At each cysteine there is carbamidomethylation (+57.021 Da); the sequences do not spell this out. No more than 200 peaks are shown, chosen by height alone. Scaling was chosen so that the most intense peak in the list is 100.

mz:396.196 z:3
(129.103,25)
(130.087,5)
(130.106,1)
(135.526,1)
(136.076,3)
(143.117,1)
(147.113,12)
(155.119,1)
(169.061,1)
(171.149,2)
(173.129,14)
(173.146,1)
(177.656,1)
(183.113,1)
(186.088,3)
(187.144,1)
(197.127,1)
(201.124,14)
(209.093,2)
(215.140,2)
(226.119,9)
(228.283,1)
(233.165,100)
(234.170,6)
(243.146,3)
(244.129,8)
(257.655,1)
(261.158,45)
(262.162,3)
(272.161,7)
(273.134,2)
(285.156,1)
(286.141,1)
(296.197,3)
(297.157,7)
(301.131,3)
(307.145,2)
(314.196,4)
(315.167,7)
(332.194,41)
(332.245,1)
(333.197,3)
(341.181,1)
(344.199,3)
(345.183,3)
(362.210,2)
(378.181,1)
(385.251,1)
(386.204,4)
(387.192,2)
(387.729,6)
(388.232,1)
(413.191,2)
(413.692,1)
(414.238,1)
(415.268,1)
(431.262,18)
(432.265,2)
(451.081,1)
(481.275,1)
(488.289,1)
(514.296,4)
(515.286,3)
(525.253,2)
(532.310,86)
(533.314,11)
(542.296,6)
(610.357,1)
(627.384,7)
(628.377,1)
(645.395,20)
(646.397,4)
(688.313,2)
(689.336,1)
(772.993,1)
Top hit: VVYHYFACK [probable]
Mods: only the fixed ones
Molecular formula: C57H79N13O13S
Calculated mass: 1185.5641 Da
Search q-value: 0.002
Observed mass: 1185.566 Da
Order taken from the database: V1-Y3
Identified fragments:
y(1): 147.113
y(2): 307.145
y(3): 378.181
y(4): 525.253
y(5): 688.313
y(6)(2+): 413.191
b(3): 362.210
y(1)-H2O: 129.103
y(1)-NH3: 130.087
b(3)-H2O: 344.199
a(2): 171.149
immonium Y: 136.076
y(1)-H2O M+1: 130.106
y(6)(2+) M+1: 413.692
Further peaks fit a co-eluting peptide: FLTVANK [z=2] - y(2) 261.158, y(3) 332.194, y(4) 431.262, y(5) 532.310, y(6) 645.395

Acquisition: The sample material stems from Bombyx mori. Recorded for this sample: material: whole animal; time: pupa, day 3 post-pupation; stage: pupa. The protein sample was treated with trypsin for digestion. MS instrument: Orbitrap Exploris 480 | fragmentation: HCD.